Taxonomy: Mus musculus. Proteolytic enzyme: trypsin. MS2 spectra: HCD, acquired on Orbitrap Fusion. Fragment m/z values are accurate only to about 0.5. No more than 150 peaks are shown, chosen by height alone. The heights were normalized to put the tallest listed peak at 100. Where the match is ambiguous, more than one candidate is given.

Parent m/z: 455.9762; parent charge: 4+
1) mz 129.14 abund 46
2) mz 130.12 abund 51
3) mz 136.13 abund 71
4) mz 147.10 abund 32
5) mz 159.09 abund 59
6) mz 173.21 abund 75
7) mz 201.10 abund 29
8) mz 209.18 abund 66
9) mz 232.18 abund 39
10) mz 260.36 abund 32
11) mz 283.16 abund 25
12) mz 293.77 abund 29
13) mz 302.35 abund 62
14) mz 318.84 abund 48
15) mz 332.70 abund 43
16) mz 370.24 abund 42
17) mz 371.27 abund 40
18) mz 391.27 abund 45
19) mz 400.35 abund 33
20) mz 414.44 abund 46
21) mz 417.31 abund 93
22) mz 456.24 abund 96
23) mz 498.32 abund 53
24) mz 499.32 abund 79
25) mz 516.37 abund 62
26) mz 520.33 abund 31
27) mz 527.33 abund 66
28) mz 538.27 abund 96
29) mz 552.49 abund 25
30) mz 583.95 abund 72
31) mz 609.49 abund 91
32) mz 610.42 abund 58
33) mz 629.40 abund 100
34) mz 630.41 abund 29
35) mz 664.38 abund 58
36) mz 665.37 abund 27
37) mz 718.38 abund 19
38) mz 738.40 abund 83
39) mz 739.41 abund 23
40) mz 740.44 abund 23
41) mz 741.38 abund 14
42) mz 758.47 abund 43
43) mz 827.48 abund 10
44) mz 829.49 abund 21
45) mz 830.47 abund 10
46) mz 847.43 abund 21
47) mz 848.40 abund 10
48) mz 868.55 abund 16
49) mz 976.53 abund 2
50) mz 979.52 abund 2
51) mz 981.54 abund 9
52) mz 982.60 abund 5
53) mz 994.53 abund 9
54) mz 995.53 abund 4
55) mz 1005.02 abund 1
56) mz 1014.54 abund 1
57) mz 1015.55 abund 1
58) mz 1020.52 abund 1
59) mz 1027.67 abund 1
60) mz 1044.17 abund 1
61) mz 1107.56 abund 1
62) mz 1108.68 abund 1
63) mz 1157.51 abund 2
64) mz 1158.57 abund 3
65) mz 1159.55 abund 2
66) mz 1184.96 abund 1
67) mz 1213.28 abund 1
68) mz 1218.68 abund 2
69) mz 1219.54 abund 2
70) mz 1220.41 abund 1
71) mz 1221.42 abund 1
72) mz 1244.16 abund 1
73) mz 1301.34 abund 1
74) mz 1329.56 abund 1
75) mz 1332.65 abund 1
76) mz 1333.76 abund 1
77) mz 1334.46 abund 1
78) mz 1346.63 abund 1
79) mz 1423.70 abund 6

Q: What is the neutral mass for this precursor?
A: 1819.876 Da, from (m/z − 1.00728) × 4.

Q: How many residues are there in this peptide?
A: A total of 14 residues.

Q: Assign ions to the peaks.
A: a1 129.14, imm(Y) 136.13, imm(W) 159.09, y4²⁺ 209.18, y2 232.18, y7³⁺ 283.16, y5²⁺ 302.35, b6²⁺ 414.44, y4 417.31, b4 527.33, b8²⁺ 552.49, b5 664.38, b5 13C 665.37, y6 718.38, b6 827.48, y7-H2O 829.49, y7-H2O 13C 830.47, y7 847.43, y7 13C 848.40, y8 994.53, y8 13C 995.53, b9 1218.68

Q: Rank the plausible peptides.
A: RIEQHYFEDWGKGR
Reliability: high
Alternative assignments: n/a